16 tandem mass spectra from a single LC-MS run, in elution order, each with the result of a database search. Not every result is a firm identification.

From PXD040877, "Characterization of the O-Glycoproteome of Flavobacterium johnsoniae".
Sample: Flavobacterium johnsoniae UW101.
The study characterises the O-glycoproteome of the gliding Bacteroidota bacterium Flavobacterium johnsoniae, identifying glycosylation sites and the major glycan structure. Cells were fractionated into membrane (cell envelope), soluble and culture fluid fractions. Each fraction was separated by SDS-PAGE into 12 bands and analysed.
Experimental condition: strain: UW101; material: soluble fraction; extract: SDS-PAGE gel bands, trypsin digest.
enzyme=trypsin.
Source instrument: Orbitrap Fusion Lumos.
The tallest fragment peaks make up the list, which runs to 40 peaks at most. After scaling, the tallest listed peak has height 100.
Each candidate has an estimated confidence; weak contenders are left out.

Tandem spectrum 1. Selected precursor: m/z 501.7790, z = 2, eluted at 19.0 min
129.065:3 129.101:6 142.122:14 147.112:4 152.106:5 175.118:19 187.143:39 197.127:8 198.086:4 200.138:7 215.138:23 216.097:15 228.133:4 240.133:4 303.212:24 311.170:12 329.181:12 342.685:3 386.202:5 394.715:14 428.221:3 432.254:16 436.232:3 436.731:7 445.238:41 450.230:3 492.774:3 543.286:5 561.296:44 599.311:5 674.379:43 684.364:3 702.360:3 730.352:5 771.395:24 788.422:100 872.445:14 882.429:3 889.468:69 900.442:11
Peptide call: ITNLEEKR - 0.99
Calculated monoisotopic mass: 1001.5506 Da; Mass error: -7.1 ppm; Order taken from the database: none
Peak assignments: y1 = 175.118, y2 = 303.212, y3 = 432.254, y4 = 561.296, y5 = 674.379, y6 = 788.422, y6++ = 394.715, y7 = 889.468, y7++ = 445.238, b2 = 215.138, b3 = 329.181, y4-H2O = 543.286, y6-NH3 = 771.395, y6-NH3++ = 386.202, y7-NH3 = 872.445, y7-H2O++ = 436.232, b2-H2O = 197.127, b3-H2O = 311.170, a2 = 187.143, parent-H2O++ = 492.774, internal TN-H2O = 198.086, internal NL-CO = 200.138, internal TN = 216.097, internal NL = 228.133

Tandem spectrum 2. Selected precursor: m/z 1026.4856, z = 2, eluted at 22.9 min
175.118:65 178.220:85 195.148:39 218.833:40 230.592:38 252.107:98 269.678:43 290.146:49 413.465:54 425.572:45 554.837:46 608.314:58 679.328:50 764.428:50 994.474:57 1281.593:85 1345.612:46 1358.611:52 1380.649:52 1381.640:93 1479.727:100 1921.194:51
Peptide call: HNKEVVM[Oxidation]LFGTHSHEDR - 0.90
Calculated monoisotopic mass: 2050.9643 Da; Mass error: -3.7 ppm; Order taken from the database: H1-N2, K3-V5, M7-E15
Peak assignments: y1 = 175.118, y2 = 290.146, y11 = 1345.612, b2 = 252.107, b5 = 608.314, y11-CH4SO = 1281.593, b13-NH3 = 1479.727

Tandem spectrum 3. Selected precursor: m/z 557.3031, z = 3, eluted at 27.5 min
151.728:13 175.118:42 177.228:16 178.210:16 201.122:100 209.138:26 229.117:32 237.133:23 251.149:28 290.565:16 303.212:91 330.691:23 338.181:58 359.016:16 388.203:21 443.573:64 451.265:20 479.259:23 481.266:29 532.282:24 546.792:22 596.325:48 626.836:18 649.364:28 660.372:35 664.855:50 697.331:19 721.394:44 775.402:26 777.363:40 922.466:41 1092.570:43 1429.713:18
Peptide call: DIIHVAVFDKNDKR - 0.99
Calculated monoisotopic mass: 1668.8948 Da; Mass error: -4.4 ppm; Order taken from the database: D1-I2
Peak assignments: y1 = 175.118, y2 = 303.212, y4 = 532.282, y5 = 660.372, y5++ = 330.691, y6 = 775.402, y6++ = 388.203, y7 = 922.466, y9 = 1092.570, y9++ = 546.792, y10++ = 596.325, y11++ = 664.855, y11+++ = 443.573, y12++ = 721.394, y12+++ = 481.266, b2 = 229.117, b4 = 479.259, b6 = 649.364, b11++ = 626.836, a2 = 201.122, a4 = 451.265, internal HV-CO = 209.138, internal HV = 237.133, internal IH = 251.149

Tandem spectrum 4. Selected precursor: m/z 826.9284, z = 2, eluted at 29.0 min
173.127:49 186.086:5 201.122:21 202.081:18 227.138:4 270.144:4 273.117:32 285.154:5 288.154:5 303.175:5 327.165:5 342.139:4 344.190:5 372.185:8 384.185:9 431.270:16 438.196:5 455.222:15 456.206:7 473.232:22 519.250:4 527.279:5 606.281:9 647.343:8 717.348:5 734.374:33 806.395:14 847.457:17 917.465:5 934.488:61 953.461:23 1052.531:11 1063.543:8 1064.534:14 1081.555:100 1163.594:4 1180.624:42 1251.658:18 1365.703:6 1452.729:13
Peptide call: SISNAVFSISSEQRK - 0.99
Calculated monoisotopic mass: 1651.8529 Da; Mass error: -6.5 ppm; Order taken from the database: S1-I2, S11-E12, Q13-K15
Peak assignments: y3 = 431.270, y5 = 647.343, y6 = 734.374, y7 = 847.457, y8 = 934.488, y9 = 1081.555, y10 = 1180.624, y11 = 1251.658, y12 = 1365.703, y13 = 1452.729, b2 = 201.122, b3 = 288.154, b5 = 473.232, b8 = 806.395, y6-NH3 = 717.348, y8-NH3 = 917.465, y9-H2O = 1063.543, y9-NH3 = 1064.534, y10-NH3 = 1163.594, b3-H2O = 270.144, b4-H2O = 384.185, b5-H2O = 455.222, b5-NH3 = 456.206, a2 = 173.127, internal NA = 186.086, internal SN = 202.081, internal SNA = 273.117, internal NAV = 285.154, internal SNAV = 372.185

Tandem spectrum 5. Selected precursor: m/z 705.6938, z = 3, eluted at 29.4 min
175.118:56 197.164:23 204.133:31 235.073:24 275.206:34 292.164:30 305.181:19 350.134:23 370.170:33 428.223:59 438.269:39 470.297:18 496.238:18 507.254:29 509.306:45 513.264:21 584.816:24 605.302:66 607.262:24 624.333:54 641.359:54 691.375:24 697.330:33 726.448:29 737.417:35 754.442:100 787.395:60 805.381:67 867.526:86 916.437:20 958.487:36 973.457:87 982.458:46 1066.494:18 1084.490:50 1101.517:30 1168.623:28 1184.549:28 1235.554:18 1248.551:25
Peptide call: KLLDNGLIM[Oxidation]QGEYDAYKK - 0.99
Calculated monoisotopic mass: 2114.0718 Da; Mass error: -5.8 ppm; Order taken from the database: K1-D4, N5-G6
Peak assignments: y2 = 275.206, y3 = 438.269, y4 = 509.306, y5 = 624.333, y6 = 787.395, y7 = 916.437, y8 = 973.457, y9 = 1101.517, y10 = 1248.551, b4 = 470.297, b6 = 641.359, b7 = 754.442, b8 = 867.526, y9-NH3 = 1084.490, y10-CH4SO = 1184.549, b7-NH3 = 737.417, a7 = 726.448, internal YK = 292.164, internal GEY = 350.134
Probable second peptide in the scan: RGVDYVDFAPDR, 2+, precursor 705.34. Ions: y1 = 175.118, b4 = 428.223, y5 = 605.302, b7 = 805.381, y8 = 982.458

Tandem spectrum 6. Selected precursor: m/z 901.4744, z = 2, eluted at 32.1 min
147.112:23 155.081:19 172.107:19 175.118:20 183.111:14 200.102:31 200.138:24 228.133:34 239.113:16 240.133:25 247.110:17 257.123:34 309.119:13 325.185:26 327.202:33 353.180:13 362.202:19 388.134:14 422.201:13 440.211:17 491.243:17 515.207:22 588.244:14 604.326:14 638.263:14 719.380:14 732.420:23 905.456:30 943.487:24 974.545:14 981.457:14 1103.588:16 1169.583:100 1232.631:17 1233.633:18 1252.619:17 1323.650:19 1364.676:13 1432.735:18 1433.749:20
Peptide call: QAGLSLEEELKIESQK - 0.99
Calculated monoisotopic mass: 1800.9469 Da; Mass error: -7.0 ppm; Order taken from the database: Q1-A2, S5-L6, E9-L10, S14-Q15
Peak assignments: y1 = 147.112, y3 = 362.202, y4 = 491.243, y5 = 604.326, y6 = 732.420, y8 = 974.545, y9 = 1103.588, y10 = 1232.631, y12 = 1432.735, b2 = 200.102, b3 = 257.123, b3-H2O = 239.113, b4-NH3 = 353.180, b5-NH3 = 440.211, a2 = 172.107, internal EEE = 388.134, y10 M+1 = 1233.633, y12 M+1 = 1433.749

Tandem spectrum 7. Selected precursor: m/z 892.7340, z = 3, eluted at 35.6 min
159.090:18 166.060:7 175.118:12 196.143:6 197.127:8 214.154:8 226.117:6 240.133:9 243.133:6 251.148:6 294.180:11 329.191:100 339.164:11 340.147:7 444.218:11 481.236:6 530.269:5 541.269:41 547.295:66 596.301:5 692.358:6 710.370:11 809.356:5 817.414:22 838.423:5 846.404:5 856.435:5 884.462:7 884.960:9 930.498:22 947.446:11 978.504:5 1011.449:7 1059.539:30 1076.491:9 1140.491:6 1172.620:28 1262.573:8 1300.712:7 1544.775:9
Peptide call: YKGLGEM[Oxidation]NAEQLWETTM[Oxidation]DPQFR - 0.60
Peak assignments: y1 = 175.118, y4 = 547.295, y6 = 809.356, y8 = 1011.449, y9 = 1140.491, y4-NH3 = 530.269, y7-CH4SO = 846.404, y8-CH4SO = 947.446, y9-CH4SO = 1076.491, y10-CH4SO = 1262.573, Imm-W = 159.090

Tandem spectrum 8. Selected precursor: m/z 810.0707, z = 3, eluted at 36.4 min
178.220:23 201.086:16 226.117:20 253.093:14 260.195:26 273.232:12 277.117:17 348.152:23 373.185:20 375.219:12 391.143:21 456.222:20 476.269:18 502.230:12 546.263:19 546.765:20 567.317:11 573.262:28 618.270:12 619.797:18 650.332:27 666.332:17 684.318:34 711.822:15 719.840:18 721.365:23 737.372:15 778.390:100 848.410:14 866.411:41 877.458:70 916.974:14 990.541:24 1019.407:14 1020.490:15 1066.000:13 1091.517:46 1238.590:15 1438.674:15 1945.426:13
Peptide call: KHDWVAEPGAFEAIVGASSTDIK - 0.99
Calculated monoisotopic mass: 2427.2070 Da; Mass error: -6.9 ppm; Order taken from the database: K1-V5, P8-G9, I22-K23
Peak assignments: y2 = 260.195, y3 = 375.219, y4 = 476.269, y6 = 650.332, y7 = 721.365, y8 = 778.390, y9 = 877.458, y10 = 990.541, b5 = 666.332, b6 = 737.372, b7 = 866.411, b9 = 1020.490, b10 = 1091.517, b10++ = 546.263, b11 = 1238.590, b11++ = 619.797, b12++ = 684.318, b13 = 1438.674, b13++ = 719.840, b9-NH3++ = 502.230, internal AE = 201.086, internal PGA = 226.117, internal HD = 253.093, internal FE = 277.117, internal AFE = 348.152, internal PGAF = 373.185, internal SSTD = 391.143, internal PGAFEA = 573.262, b10++ M+1 = 546.765

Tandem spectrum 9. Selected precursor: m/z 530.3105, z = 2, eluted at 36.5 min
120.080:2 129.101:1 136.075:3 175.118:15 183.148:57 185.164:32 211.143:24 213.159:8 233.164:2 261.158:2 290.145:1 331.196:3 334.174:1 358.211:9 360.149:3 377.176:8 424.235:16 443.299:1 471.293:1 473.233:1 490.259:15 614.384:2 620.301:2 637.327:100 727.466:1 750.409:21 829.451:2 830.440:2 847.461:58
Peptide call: IVPIFISDR - 0.99
Calculated monoisotopic mass: 1058.6124 Da; Mass error: -5.6 ppm; Order taken from the database: I1-V2
Peak assignments: y1 = 175.118, y2 = 290.145, y3 = 377.176, y4 = 490.259, y5 = 637.327, y6 = 750.409, y7 = 847.461, y7++ = 424.235, b2 = 213.159, y3-NH3 = 360.149, y4-NH3 = 473.233, y5-NH3 = 620.301, y7-H2O = 829.451, y7-NH3 = 830.440, a2 = 185.164, internal PI-CO = 183.148, internal PI = 211.143, internal IF-CO = 233.164, internal IF = 261.158, internal PIF = 358.211, internal PIFI = 471.293, Imm-F = 120.080
Probable second peptide in the scan: IGYILGLPSK, 2+, precursor 530.82. Ions: y3 = 331.196, b3 = 334.174, y6 = 614.384, y7 = 727.466

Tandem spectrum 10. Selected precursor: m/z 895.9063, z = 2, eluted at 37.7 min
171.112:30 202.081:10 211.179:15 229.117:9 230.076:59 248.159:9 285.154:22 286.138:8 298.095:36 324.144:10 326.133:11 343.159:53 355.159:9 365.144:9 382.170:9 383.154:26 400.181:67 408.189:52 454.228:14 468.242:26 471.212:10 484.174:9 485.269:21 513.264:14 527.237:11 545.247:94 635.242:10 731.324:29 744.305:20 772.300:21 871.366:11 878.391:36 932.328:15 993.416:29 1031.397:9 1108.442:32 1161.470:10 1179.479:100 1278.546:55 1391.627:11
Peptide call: GINDLVADDFWHC[Carbamidomethyl]TK - 0.99
Calculated monoisotopic mass: 1789.8094 Da; Mass error: -6.3 ppm; Order taken from the database: G1-I2, T14-K15
Peak assignments: y2 = 248.159, y3 = 408.189, y4 = 545.247, y5 = 731.324, y6 = 878.391, y7 = 993.416, y8 = 1108.442, y9 = 1179.479, y10 = 1278.546, y11 = 1391.627, b2 = 171.112, b3 = 285.154, b4 = 400.181, b5 = 513.264, y4-H2O = 527.237, y9-H2O = 1161.470, b4-H2O = 382.170, b4-NH3 = 383.154, a5 = 485.269, internal ND-CO = 202.081, internal DL = 229.117, internal ND = 230.076, internal VAD = 286.138, internal HC[Carbamidomethyl] = 298.095, internal WH = 324.144, internal IND = 343.159, internal FWH = 471.212, internal WHC[Carbamidomethyl] = 484.174

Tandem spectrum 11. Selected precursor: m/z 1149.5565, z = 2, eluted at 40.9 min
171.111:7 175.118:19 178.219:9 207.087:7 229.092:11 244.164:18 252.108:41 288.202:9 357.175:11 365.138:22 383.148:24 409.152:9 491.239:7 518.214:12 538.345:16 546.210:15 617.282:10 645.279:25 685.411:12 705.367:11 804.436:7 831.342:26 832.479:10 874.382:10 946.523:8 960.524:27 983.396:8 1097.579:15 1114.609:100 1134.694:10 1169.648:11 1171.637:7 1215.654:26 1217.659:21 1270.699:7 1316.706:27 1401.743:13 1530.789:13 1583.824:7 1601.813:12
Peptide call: GNGLFGSAEM[Oxidation]TGSIGVVTINMAR - 0.90
Calculated monoisotopic mass: 2297.1144 Da; Mass error: -6.9 ppm; Order taken from the database: G1-G3, L4-T11, G12-I14, G15-V16, T18-I19, N20-A22
Peak assignments: y1 = 175.118, y4 = 491.239, y6 = 705.367, y7 = 804.436, y9 = 960.524, y12 = 1217.659, b3 = 229.092, y14-CH4SO = 1401.743, y15-CH4SO = 1530.789, y16-CH4SO = 1601.813

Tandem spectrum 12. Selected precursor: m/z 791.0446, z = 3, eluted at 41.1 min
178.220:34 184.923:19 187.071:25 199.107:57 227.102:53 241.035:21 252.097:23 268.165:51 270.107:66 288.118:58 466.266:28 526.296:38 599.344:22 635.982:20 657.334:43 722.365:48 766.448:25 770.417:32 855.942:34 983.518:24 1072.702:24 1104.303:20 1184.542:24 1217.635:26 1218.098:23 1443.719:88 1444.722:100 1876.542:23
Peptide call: GETM[Oxidation]PEPGLPESFNVLMHELK - 0.90
Calculated monoisotopic mass: 2370.1236 Da; Mass error: -4.9 ppm; Order taken from the database: G1-E2, M4-E6, P7-L9, P10-E11, S12-F13, N14-V15, H18-K21
Peak assignments: y4 = 526.296, y5 = 657.334, y6 = 770.417, y8 = 983.518, y10 = 1217.635, y12 = 1443.719, y12++ = 722.365, y15++ = 855.942, b2 = 187.071, b3 = 288.118, b3-H2O = 270.107, internal PE-CO = 199.107, internal PE = 227.102, internal PGL = 268.165, y12 M+1 = 1444.722

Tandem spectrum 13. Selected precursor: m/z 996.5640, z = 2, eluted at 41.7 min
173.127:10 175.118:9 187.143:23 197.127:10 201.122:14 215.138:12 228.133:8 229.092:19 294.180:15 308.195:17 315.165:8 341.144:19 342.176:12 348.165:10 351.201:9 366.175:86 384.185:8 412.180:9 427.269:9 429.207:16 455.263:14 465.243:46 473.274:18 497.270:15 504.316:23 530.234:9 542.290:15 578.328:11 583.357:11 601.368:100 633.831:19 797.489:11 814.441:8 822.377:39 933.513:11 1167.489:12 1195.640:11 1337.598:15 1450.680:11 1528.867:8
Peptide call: DLHVIKDNLFPVPPLFK - 0.90
Calculated monoisotopic mass: 1991.1244 Da; Mass error: -5.5 ppm; Order taken from the database: D1-H3, K6-F10, P11-V12, P14-L15, F16-K17
Peak assignments: y2 = 294.180, y4 = 504.316, y5 = 601.368, y7 = 797.489, b3 = 366.175, b4 = 465.243, b5 = 578.328, b10 = 1195.640, b3-H2O = 348.165, a2 = 201.122, internal PV = 197.127, internal NL = 228.133, internal PPL = 308.195, internal PPLF = 455.263

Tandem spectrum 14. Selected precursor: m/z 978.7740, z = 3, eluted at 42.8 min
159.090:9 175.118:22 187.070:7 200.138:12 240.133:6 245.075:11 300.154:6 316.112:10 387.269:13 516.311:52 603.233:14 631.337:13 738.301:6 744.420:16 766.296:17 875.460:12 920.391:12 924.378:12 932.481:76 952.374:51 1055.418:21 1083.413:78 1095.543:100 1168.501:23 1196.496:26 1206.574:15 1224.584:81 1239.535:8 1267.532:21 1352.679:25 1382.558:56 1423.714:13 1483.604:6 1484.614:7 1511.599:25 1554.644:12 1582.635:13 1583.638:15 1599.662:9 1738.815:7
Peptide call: DSERDYWMIADEAKEYGMIDEVLR - 0.99
Calculated monoisotopic mass: 2933.3212 Da; Mass error: -7.1 ppm; Order taken from the database: D1-D5, V22-L23
Peak assignments: y1 = 175.118, y3 = 387.269, y4 = 516.311, y5 = 631.337, y6 = 744.420, y7 = 875.460, y8 = 932.481, y9 = 1095.543, y10 = 1224.584, y11 = 1352.679, y12 = 1423.714, y15 = 1738.815, b5 = 603.233, b6 = 766.296, b7 = 952.374, b8 = 1083.413, b9 = 1196.496, b10 = 1267.532, b11 = 1382.558, b12 = 1511.599, b13 = 1582.635, b15++ = 920.391, y10-H2O = 1206.574, a6 = 738.301, a7 = 924.378, a8 = 1055.418, a9 = 1168.501, a10 = 1239.535, a12 = 1483.604, a13 = 1554.644, internal AD = 187.070, internal AK = 200.138, internal DE = 245.075, internal IAD = 300.154, internal ADE = 316.112, Imm-W = 159.090, a12 M+1 = 1484.614, b13 M+1 = 1583.638

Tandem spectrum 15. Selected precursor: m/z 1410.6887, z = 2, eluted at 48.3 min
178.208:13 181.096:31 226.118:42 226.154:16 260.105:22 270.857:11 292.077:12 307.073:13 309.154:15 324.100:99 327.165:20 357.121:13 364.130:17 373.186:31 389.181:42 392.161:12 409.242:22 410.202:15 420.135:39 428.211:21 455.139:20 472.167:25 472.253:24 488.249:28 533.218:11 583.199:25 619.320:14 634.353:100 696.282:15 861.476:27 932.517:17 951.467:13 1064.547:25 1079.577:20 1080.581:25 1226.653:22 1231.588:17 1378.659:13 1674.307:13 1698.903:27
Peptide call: YC[Carbamidomethyl]MQLPTQTPQFVFFANLPQYVK - 0.90
Calculated monoisotopic mass: 2819.3815 Da; Mass error: -6.6 ppm; Order taken from the database: Y1-C2, P6-V13, N17-L18, P19-Q20, Y21-K23
Peak assignments: y3 = 409.242, y5 = 634.353, y7 = 861.476, y8 = 932.517, y9 = 1079.577, y10 = 1226.653, b2 = 324.100, b3 = 455.139, b4 = 583.199, b5 = 696.282, internal PTQ-H2O = 309.154, internal PTQ = 327.165, internal MQL = 373.186, internal PQY = 389.181, internal C[Carbamidomethyl]MQ = 420.135, internal PTQT = 428.211, internal PQFV = 472.253, internal PQYV = 488.249, internal C[Carbamidomethyl]MQL = 533.218, internal PQFVF = 619.320, y9 M+1 = 1080.581

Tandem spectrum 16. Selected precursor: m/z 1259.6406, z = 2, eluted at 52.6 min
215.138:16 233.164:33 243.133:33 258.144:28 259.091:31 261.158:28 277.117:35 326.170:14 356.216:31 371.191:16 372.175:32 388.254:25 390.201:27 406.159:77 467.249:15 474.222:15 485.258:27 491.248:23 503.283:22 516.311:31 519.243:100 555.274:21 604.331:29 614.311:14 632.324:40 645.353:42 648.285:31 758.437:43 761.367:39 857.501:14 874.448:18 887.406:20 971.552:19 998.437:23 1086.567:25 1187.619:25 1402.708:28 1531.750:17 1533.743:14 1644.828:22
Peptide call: IFEEIIEIESQTDNVIEQLQK - 0.99
Calculated monoisotopic mass: 2517.2850 Da; Mass error: -7.3 ppm; Order taken from the database: I1-F2, I6-E7, S10-Q11, L19-K21
Peak assignments: y3 = 388.254, y4 = 516.311, y5 = 645.353, y6 = 758.437, y7 = 857.501, y8 = 971.552, y9 = 1086.567, y10 = 1187.619, y12 = 1402.708, y13 = 1531.750, y14 = 1644.828, b2 = 261.158, b3 = 390.201, b4 = 519.243, b5 = 632.324, b7 = 874.448, y2-NH3 = 258.144, b5-H2O = 614.311, a2 = 233.164, a4 = 491.248, a5 = 604.331, internal EI-CO = 215.138, internal EI = 243.133, internal EE = 259.091, internal FE = 277.117, internal EII = 356.216, internal IEQ = 371.191, internal EEI = 372.175, internal FEE = 406.159, internal EEII = 485.258